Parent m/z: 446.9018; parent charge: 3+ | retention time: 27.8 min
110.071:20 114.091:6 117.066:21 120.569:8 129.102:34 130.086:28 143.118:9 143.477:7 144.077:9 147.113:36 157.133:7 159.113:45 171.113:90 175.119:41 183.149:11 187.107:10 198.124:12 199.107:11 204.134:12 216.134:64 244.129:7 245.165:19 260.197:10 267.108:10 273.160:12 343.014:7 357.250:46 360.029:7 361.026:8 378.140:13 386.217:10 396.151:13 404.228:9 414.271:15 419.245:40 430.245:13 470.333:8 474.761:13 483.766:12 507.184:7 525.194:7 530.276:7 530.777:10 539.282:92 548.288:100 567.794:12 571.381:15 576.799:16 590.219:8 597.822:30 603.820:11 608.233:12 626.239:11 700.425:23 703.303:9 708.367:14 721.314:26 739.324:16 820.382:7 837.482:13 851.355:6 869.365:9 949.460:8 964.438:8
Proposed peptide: [+57.0215]-SVEEHETLPLK - moderate or SVE[+57.0215]EHETLPLK - very weak
Positional isomers that this scan does not fully resolve.
Labelled peaks (first sequence):
y9++	548.29
y9-H2O++	539.28
a2+	216.13
y3+	357.25
y7++	419.25
y1+	147.11
y1-H2O+	129.10
y10++	597.82
y1-NH3+	130.09
y6+	700.43
a1+	117.07
imm H	110.07
y5+	571.38
y8-H2O++	474.76
int EEH	396.15
int EEH-H2O	378.14
y7+	837.48
y8++	483.77
y2+	260.20
int EH	267.11
b7+	869.37
b8-H2O+	964.44
y4+	470.33
b2+	244.13
int EEHE	525.19
b7-H2O+	851.36

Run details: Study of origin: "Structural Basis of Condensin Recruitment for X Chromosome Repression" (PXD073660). Derived from Caenorhabditis elegans. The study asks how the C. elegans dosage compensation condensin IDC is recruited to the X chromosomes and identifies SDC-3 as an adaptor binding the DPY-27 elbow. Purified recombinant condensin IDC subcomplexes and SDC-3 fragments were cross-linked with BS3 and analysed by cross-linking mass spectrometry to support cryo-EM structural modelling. Experimental condition: treatment: BS3 cross-linking; dose: 0.5 mM BS3; extract: in-gel trypsin digest of cross-linked bands. Protease used: trypsin. What were the spectra measured on? Orbitrap Ascend.